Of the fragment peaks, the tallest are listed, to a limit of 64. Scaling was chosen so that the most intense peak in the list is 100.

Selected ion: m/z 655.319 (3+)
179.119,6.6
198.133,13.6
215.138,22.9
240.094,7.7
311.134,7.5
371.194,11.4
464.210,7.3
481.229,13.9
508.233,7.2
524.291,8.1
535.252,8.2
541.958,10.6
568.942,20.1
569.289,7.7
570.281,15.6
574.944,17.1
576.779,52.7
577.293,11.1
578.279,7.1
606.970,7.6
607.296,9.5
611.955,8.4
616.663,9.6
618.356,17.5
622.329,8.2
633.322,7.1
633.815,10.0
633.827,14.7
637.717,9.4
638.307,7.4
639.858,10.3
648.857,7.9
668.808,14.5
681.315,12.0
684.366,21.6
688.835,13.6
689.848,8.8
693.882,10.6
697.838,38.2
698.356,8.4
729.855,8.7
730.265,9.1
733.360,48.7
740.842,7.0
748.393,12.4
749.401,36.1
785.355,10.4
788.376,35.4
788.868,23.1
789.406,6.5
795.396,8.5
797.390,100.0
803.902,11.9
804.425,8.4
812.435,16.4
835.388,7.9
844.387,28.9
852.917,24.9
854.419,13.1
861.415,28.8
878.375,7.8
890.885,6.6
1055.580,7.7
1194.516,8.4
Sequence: ELQQAELPNRS(+79.97)PGFGIK 99%
Modifications: phosphorylation on S11 | Chemical formula: C83H135N24O29P | Monoisotopic mass: 1962.9564 Da | Bonds covered: 8 of 16 | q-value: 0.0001 | From protein: Pre-mRNA-processing factor 40 homolog B (PRPF40B, Q6NWY9) | Protein positions: 822-838 | Protein's organism: Homo sapiens | Precursor neutral mass: 1962.935 Da | Order not fixed by the main ion series: E1-L2, P8-R10, P12-K17
Peaks accounted for: y14 2+ = 797.39, y10 2+ = 576.78, y13 2+ = 733.36, y12 2+ = 697.84, y14-H2O 2+ = 788.38, y15 2+ = 861.42, y15-NH3 2+ = 852.92, y14-NH3 2+ = 788.87, a2 = 215.14, y13-H3PO4 2+ = 684.37, y6 = 618.36, y15-H3PO4 2+ = 812.44, b5 = 570.28, b4-H2O = 481.23, y12-H2O 2+ = 688.84, y14-H3PO4 2+ = 748.39, b6-H2O = 681.32, b15-H3PO4 2+ = 803.90, b3 = 371.19, y7 = 785.36, b7-NH3 = 795.40, y12-H3PO4 2+ = 648.86, y11 2+ = 633.32

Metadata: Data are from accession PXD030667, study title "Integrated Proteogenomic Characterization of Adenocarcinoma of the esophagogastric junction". The sample was taken from Homo sapiens. enzyme=trypsin. These spectra were measured on autoflex.